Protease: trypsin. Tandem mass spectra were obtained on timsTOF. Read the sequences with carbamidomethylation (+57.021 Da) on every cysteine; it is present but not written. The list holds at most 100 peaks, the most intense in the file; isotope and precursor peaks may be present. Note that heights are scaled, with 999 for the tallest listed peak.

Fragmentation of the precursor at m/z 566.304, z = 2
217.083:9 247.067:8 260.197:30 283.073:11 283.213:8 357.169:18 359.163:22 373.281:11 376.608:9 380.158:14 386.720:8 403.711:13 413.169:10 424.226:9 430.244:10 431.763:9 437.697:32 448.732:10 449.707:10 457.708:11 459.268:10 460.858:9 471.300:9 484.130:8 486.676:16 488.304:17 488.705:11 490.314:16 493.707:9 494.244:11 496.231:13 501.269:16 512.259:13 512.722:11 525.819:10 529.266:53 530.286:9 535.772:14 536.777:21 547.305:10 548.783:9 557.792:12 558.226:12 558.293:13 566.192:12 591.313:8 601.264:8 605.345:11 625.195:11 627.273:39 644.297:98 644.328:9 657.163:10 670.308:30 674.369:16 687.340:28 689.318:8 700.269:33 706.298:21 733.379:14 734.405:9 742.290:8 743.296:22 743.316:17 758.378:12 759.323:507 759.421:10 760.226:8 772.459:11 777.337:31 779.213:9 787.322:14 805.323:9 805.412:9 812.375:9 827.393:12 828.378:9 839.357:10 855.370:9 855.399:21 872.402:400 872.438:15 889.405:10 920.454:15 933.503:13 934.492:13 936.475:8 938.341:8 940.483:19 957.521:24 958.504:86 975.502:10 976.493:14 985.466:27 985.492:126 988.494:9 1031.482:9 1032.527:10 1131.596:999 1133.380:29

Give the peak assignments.
precursor 1131.596
b7 759.323
b8 872.402
b9 985.492
b6 644.297
b5 529.266
b6-17 627.273
y2 260.197
y4 488.304
y6 674.369
precursor-17^2 M+1 558.293
precursor-17^2 557.792
y7-17 758.378
y3 373.281
y9 975.502
b8-17 855.370
b7-17 742.290

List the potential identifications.
REATADDLIK - 0.99

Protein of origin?
DNA damage-binding protein 1 (DDB1, A1A4K3), residues 1122 to 1131.

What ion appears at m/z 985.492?
The ion at m/z 985.492 is b9, corresponding to the first 9 residues (REATADDLI), charge 1+.

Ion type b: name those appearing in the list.
b5, b6, b7, b8 and b9.